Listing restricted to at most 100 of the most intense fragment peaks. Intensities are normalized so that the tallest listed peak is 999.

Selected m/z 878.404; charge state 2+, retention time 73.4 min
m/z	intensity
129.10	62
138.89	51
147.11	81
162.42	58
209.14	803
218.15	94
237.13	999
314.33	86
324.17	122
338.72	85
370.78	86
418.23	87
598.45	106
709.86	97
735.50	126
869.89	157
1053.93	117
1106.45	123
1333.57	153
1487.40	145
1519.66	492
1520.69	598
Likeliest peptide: HVSVGC[+57.0215]FSTFSEAEAK
Confidence: 0.90
Alternative assignments: none found
PTMs: carbamidomethylation on C6 | Molecular formula: C76H114N20O26S | Monoisotopic mass: 1754.7934 Da | Matched intensity: 65% | Cleavages seen: 6 of 15 | Source protein: UTP--glucose-1-phosphate uridylyltransferase (rml-1, Q9XUS4) | Organism: Caenorhabditis elegans | Precursor neutral mass: 1754.793 Da | Order not fixed by the main ion series: H1-V2, G5-E12, A13-E14
Ion assignments: b2 = 237.13, a2 = 209.14, y14 = 1519.66, parent-NH3++ = 869.89, y12 = 1333.57, b3 = 324.17, y2 = 218.15, y4 = 418.23, y1 = 147.11, y1-H2O = 129.10

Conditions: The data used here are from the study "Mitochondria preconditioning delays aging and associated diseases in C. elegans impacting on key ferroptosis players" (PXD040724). The origin of the sample is Caenorhabditis elegans. Experimental condition: material: whole worms; extract: tryptic digest of worm lysate. Digestion was done with trypsin. Spectra were acquired on Q Exactive.